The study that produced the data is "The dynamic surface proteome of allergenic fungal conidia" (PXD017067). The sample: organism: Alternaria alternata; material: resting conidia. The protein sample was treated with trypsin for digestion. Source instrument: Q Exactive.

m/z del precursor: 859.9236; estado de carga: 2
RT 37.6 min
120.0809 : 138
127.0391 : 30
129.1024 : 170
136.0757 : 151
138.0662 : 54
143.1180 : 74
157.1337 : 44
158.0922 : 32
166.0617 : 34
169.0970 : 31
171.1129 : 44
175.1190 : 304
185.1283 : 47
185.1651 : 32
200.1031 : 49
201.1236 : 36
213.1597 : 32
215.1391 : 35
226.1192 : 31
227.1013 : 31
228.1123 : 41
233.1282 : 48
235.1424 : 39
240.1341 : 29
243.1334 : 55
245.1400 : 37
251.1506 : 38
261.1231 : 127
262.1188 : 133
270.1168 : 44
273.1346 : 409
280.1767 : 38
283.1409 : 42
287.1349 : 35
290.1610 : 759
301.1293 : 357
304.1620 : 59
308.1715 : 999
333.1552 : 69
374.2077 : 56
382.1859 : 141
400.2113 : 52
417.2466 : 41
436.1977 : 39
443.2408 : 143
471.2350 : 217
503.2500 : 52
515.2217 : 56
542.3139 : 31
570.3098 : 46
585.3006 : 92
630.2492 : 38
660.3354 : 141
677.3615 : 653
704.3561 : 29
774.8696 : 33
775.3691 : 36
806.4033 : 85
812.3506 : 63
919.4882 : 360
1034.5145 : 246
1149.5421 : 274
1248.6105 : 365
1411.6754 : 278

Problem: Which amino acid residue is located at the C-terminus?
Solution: Arginine, R.

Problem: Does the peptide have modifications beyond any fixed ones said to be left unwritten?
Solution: Nope.

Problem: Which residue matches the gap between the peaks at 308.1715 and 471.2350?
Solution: The match is tyrosine (Y): gap 163.0635, residue mass 163.0633.

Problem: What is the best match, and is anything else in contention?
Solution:
#1 GIHYVDDLEPYIER | confident, 99%

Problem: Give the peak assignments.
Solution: y1 (175.12); y2 (304.16); y3 (417.25); y5 (677.36); y6 (806.40); y7 (919.49); y8 (1034.51); y9 (1149.54); y10 (1248.61); y11 (1411.68); y12 2+ (774.87); b2 (171.11); b3 (308.17); b4 (471.24); y1-NH3 (158.09); y2-NH3 (287.13); y5-NH3 (660.34); b3-H2O (290.16); a2 (143.12); a3 (280.18); a4 (443.24); int. LE-CO (215.14); int. EP (227.10); int. PY-CO (233.13); int. LE (243.13); int. IH (251.15); int. PY (261.12); int. HY-CO (273.13); int. HY (301.13); int. PYI (374.21); int. LEPY (503.25); int. HYVD (515.22); Y immonium (136.08); y12 2+ 13C (775.37)

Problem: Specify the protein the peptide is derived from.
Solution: Mannitol-1-phosphate 5-dehydrogenase (Q6UQ76, Alternaria alternata), residues 202 to 215; the same sequence is also encoded elsewhere (other genes: 1).